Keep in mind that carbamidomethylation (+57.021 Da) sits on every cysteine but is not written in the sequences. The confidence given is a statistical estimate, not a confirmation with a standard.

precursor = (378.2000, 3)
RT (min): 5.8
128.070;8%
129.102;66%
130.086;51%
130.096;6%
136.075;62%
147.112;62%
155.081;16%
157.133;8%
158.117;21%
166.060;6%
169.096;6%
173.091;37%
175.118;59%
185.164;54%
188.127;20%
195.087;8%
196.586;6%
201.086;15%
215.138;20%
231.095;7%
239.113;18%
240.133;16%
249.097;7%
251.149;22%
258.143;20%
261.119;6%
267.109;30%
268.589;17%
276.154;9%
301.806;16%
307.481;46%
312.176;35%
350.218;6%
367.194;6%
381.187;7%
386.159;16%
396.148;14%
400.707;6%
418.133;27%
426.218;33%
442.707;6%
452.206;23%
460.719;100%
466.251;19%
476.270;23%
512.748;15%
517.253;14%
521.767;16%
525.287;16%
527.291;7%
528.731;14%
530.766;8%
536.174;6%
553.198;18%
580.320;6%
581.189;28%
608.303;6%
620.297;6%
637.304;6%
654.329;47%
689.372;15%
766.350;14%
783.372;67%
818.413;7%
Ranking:
1. VIHEQ(deam)VNHR (prob. 0.99)
Modifications: deamidation on Q5
Elemental formula: C48H77N17O15
Theoretical neutral mass: 1131.5785 Da
Error: -0.3 ppm
Matched intensity: 39%
Organism: Homo sapiens
Interpreted peaks:
m/z 175.118: y(1)
m/z 312.176: y(2)
m/z 426.218: y(3)
m/z 525.287: y(4)
m/z 654.329: y(5)
m/z 783.372: y(6)
m/z 460.719: y(7)^2+
m/z 307.481: y(7)^3+
m/z 350.218: b(3)
m/z 240.133: b(4)^2+
m/z 608.303: b(5)
m/z 637.304: y(5)-NH3
m/z 766.350: y(6)-NH3
m/z 452.206: y(7)-NH3^2+
m/z 185.164: a(2)
m/z 396.148: int(HEQ(deam))

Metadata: Taxon: Homo sapiens. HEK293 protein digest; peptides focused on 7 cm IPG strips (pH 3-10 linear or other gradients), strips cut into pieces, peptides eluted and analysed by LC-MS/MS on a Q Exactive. Sample details: run type: fraction series; strain: HEK293; material: cells; dose: 1 mg peptide; fraction: 05. Digestion was done with trypsin. Precursor fragmentation: HCD.